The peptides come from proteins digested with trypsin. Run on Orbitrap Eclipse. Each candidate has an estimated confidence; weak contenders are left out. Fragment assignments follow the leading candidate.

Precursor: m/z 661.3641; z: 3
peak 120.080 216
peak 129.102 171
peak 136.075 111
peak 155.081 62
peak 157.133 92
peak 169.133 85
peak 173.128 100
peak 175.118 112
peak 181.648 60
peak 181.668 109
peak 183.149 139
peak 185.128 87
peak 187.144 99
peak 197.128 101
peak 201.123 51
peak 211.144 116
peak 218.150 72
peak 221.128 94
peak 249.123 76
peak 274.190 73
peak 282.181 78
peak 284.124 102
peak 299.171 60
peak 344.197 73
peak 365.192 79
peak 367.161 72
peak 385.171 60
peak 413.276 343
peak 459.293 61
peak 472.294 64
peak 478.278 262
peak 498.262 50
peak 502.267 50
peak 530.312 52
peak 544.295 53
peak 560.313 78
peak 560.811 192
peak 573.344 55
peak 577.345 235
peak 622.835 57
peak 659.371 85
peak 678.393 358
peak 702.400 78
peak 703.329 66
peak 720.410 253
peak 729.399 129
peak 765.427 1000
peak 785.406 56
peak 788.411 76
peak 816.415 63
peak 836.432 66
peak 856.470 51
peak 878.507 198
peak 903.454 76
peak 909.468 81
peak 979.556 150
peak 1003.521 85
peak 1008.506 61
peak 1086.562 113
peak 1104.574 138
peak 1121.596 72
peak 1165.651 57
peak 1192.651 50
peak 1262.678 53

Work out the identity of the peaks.
imm F at 120.080, int. PG at 155.081, int. PV-CO at 169.133, int. LS-CO at 173.128, y1 at 175.118, int. PV at 197.128, int. LS at 201.123, a2 at 221.128, b2 at 249.123, int. PGE at 284.124, int. PVF at 344.197, y2 at 365.192, int. PGET at 385.171, int. KPVF at 472.294, y3 at 478.278, b9 2+ at 502.267, y4-NH3 at 560.313, b5 at 573.344, y4 at 577.345, y11-H2O 2+ at 622.835, y5 at 678.393, b6-H2O at 702.400, b6 at 720.410, y6 at 765.427, b8-H2O at 856.470, y7 at 878.507, y8 at 979.556, b9 at 1003.521, b10-H2O at 1086.562, b10 at 1104.574, y11 at 1262.678

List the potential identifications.
FTKPVFPGETLSTVIW(+3.99)R (prob. 90%)

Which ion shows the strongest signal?
m/z 765.427 corresponds to y6, i.e. the last 6 residues (STVIWR), charge 1+.

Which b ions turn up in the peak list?
b2, b5, b6, b9 and b10.